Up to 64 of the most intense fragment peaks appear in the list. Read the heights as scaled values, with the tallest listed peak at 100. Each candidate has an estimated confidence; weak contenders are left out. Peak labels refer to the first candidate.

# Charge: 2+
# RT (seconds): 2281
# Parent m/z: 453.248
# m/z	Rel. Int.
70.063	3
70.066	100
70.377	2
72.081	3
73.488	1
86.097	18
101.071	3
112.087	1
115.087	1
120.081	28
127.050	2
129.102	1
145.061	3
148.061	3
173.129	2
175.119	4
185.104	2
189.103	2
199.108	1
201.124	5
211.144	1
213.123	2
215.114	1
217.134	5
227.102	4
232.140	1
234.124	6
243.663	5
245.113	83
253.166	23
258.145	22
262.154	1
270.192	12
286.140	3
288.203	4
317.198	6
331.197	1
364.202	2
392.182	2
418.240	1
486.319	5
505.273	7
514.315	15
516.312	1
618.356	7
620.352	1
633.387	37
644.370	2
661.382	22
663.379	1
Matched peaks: 70.066: immonium P, 86.097: immonium L/I, 112.087: immonium R-NH3, 120.081: immonium F, 148.061: y1+, 227.102: y2-H2O+, 245.113: y2+, 253.166: b2-NH3+, 270.192: b2+, 331.197: b5++, 392.182: y3+, 486.319: a4+, 514.315: b4+, 633.387: a5+, 661.382: b5+
Call: IRPFFPE, strong
Elemental formula: C45H64N10O10; Calculated mass: 904.4807 Da; Share of listed intensity explained: 75%; Bond coverage: 4 of 6; Cleavage: one end was not made by the enzyme; Order not shown by the fragments: I1-R2, P3-F4

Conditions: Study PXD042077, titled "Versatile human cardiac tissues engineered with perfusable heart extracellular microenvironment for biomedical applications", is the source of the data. Sample organism: Sus scrofa domesticus. Decellularized porcine heart extracellular matrix (HEM) hydrogel, used as a scaffold for engineered human cardiac tissues, was profiled by bottom-up proteomics. The design tests reproducibility across production batches from one donor (A#1–A#3) and across different donor hearts (A, B, C). Porcine hearts decellularized and processed to ECM hydrogel; bottom-up proteomics digestion; LC-MS/MS on Q Exactive HF. The sample: material: decellularized heart extracellular matrix hydrogel. Digestion: trypsin. The mass spectrometer used was Q Exactive HF, with HCD as the fragmentation method.